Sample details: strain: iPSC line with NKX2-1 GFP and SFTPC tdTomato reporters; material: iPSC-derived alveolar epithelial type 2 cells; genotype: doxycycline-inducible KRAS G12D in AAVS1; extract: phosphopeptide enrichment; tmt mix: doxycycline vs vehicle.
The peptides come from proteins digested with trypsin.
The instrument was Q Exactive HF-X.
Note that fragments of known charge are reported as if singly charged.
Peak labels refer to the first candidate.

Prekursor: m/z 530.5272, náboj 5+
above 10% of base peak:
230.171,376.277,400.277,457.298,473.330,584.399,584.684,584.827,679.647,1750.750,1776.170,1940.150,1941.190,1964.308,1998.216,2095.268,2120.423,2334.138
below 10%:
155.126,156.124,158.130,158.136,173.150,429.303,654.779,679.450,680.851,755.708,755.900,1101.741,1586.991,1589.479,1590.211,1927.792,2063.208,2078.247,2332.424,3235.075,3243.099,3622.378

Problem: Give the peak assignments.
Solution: 230.171 whole tag | 376.277 y1 | 400.277 b2 | 429.303 a3 | 457.298 b3 | 473.330 y2 | 1101.741 y6 | 1586.991 y11 | 1941.190 y14 | 1998.216 y15 | 2063.208 b17 | 2078.247 y16-17 | 2095.268 y16

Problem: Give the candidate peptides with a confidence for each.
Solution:
1. [+229.1629]-LGGPPGPTRPLTSSSAK[+229.1629]LPK[+229.1629] (confidence 99%)

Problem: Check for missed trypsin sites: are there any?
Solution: The peptide has 1, after K17.

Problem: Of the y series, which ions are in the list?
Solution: y1, y2, y6, y11, y14, y15 and y16.

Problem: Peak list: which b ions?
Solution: b2, b3 and b17.